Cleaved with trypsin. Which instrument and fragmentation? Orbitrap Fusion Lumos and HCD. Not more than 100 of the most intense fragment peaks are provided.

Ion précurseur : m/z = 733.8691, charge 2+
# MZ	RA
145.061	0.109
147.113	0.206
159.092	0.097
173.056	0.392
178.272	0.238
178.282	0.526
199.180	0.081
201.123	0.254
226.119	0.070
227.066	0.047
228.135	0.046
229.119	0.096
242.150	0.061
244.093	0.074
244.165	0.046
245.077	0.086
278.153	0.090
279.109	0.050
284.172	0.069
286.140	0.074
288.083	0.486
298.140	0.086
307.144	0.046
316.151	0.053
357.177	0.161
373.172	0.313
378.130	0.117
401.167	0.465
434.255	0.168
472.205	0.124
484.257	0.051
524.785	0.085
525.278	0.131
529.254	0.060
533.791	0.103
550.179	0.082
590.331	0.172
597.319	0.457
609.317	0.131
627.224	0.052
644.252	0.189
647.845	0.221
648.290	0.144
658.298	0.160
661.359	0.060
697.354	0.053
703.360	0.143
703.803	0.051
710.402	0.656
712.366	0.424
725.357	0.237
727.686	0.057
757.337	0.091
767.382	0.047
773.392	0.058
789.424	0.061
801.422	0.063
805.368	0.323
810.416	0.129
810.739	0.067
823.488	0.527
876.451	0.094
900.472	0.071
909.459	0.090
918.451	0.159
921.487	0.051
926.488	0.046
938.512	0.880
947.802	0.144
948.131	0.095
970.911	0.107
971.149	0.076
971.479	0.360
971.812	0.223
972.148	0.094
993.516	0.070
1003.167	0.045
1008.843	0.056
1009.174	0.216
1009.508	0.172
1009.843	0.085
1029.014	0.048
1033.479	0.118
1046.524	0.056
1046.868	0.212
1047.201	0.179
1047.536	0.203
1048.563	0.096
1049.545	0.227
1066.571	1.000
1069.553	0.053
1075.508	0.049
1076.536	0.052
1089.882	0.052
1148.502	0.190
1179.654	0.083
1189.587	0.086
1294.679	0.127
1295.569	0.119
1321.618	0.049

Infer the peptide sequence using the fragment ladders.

Charge 2+ and m/z 733.8691 put the neutral mass of the precursor at 1465.724 Da.

The y ladder begins at 19.018 (water plus a proton) and is read from the C-terminus:
y1 147.113: +128.095 = K
y2 278.153: +131.040 = M
y3 434.255: +156.102 = R
y4 597.319: +163.064 = Y
y5 710.402: +113.083 = L/I
y6 823.488: +113.086 = L/I
y7 938.512: +115.024 = D
y8 1066.571: +128.059 = Q
y9 1179.654: +113.083 = L/I
y10 1294.679: +115.025 = D
End of the y ladder to MH+: 172.05 = perhaps D + G (order unknown)

b ladder (N-terminus first), start = proton (1.007):
b? 173.056: +172.049 = perhaps D + G (order unknown)
b? 288.083: +115.027 = D
b? 401.167: +113.084 = L/I
b? 644.252: +243.085 = perhaps D + Q, or E + N, or G + W (order unknown)
b? 757.337: +113.085 = L/I
b? 1033.479: +276.142 = perhaps L/I + Y (order unknown)
b? 1189.587: +156.108 = R
Step from the final b ion to the whole peptide (MH+ - H2O): 259.13 = perhaps K + M (order unknown)

Combined: [172.049 Da]DLQDLLYRMK. These steps give only the mass of each gap. Leu and Ile weigh the same, so both are written L.

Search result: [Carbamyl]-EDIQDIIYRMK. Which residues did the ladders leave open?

- [Carbamyl]-E: calculated 172.048, observed 172.049
The peptide's calculated mass is 1465.724 Da.

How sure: 0.90
Assigned peaks:
| m/z | ion |
|---|---|
| 147.113 | y1 |
| 278.153 | y2 |
| 434.255 | y3 |
| 597.319 | y4 |
| 710.402 | y5 |
| 823.488 | y6 |
| 938.512 | y7 |
| 1066.571 | y8 |
| 533.791 | y8²⁺ |
| 1179.654 | y9 |
| 590.331 | y9²⁺ |
| 1294.679 | y10 |
| 647.845 | y10²⁺ |
| 173.056 | b1 |
| 288.083 | b2 |
| 401.167 | b3 |
| 644.252 | b5 |
| 757.337 | b6 |
| 1033.479 | b8 |
| 1189.587 | b9 |
| 921.487 | y7-NH3 |
| 1048.563 | y8-H2O |
| 1049.545 | y8-NH3 |
| 524.785 | y8-H2O²⁺ |
| 525.278 | y8-NH3²⁺ |
| 627.224 | b5-NH3 |
| 145.061 | a1 |
| 373.172 | a3 |
| 725.357 | prec-NH3²⁺ |
| 201.123 | internal-DI-CO |
| 229.119 | internal-DI |
| 242.150 | internal-IQ |
| 244.093 | internal-QD |
| 357.177 | internal-DIQ |
| 472.205 | internal-DIQD |